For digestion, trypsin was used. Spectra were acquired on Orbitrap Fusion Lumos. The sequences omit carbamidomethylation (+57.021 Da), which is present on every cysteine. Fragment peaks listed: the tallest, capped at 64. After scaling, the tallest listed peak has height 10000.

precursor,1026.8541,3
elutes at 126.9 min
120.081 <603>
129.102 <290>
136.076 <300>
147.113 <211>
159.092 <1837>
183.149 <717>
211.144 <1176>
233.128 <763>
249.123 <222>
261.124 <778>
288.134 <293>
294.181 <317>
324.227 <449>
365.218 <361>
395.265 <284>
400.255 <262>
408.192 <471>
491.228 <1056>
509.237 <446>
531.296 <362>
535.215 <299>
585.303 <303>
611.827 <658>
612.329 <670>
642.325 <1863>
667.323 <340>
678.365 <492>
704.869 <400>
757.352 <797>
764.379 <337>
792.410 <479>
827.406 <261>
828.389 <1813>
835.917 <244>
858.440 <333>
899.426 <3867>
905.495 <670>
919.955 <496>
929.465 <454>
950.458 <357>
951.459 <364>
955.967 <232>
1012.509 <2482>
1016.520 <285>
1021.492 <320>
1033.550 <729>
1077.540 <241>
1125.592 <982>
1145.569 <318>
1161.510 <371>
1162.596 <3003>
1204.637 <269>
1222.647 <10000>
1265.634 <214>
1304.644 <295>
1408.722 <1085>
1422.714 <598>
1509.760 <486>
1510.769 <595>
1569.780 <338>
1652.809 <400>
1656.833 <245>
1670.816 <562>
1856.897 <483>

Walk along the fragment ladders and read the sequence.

A precursor at m/z 1026.8541 with charge 3+ means a neutral mass of 3077.540 Da.

The y ladder begins at 19.018 (water plus a proton) and is read from the C-terminus:
y1 147.113: +128.095 = K
y2 294.181: +147.068 = F
y3 365.218: +71.037 = A
y5 585.303: +220.085 = maybe G + Y; order not shown
y6 642.325: +57.022 = G
y7 757.352: +115.027 = D
y8 828.389: +71.037 = A
y9 899.426: +71.037 = A
y10 1012.509: +113.083 = L/I
y11 1125.592: +113.083 = L/I
y12 1222.647: +97.055 = P
y13 1408.722: +186.075 = W
y14 1509.760: +101.038 = T
y15 1656.833: +147.073 = F
Whole peptide (MH+) minus the last y ion: 1421.71 = residues not identified by this step

Beginning at a proton (1.007), read the b ions from the N-terminus:
b? 400.255: +399.248 = residues not identified by this step
b? 531.296: +131.041 = M
b? 678.365: +147.069 = F
b? 792.410: +114.045 = N
b? 905.495: +113.085 = L/I
b? 1033.550: +128.055 = Q
b? 1162.596: +129.046 = E
b? 1422.714: +260.118 = maybe L/I + M(+15.99), or P + Y; order not shown
b? 1569.780: +147.066 = F
b? 1670.816: +101.036 = T
b? 1856.897: +186.081 = W

Combined: [399.248]MFNLQE[260.118]FTWPLLAADG[220.085]AFK. These steps give only the mass of each gap. Read L as L or I.

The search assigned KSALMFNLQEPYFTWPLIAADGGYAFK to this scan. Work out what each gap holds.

The gap of 399.248 is KSAL, calculated 399.248.
The gap of 260.118 is PY, calculated 260.116.
The gap of 220.085 is GY, calculated 220.085.
Whole peptide: calculated 3077.536 Da, measured 3077.540.

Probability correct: 0.99
Explained peaks: imm F (120.081), y(1)-18 (129.102), imm Y (136.076), y(1) (147.113), imm W (159.092), int(PL-28) (183.149), int(PL) (211.144), int(PY-28) (233.128), int(FT) (249.123), int(PY) (261.124), int(TW) (288.134), y(2) (294.181), int(PLI) (324.227), y(3) (365.218), int(PLIA) (395.265), b(4) (400.255), int(PYF) (408.192), int(PYFT) (509.237), b(5) (531.296), y(5) (585.303), y(12)^2+ (611.827), y(12)^2+ iso1 (612.329), y(6) (642.325), b(6) (678.365), y(13)^2+ (704.869), y(7) (757.352), b(7) (792.410), b(14)-17^2+ (827.406), y(8) (828.389), b(14)^2+ (835.917), y(9) (899.426), b(8) (905.495), b(15)-18^2+ (919.955), y(10) (1012.509), b(9)-17 (1016.520), b(9) (1033.550), y(11) (1125.592), b(10)-17 (1145.569), b(10) (1162.596), y(12)-18 (1204.637), y(12) (1222.647), y(22)-18^2+ (1265.634), y(13) (1408.722), b(12) (1422.714), y(14) (1509.760), y(14) iso1 (1510.769), b(13) (1569.780), b(14)-18 (1652.809), y(15) (1656.833), b(14) (1670.816), b(15) (1856.897)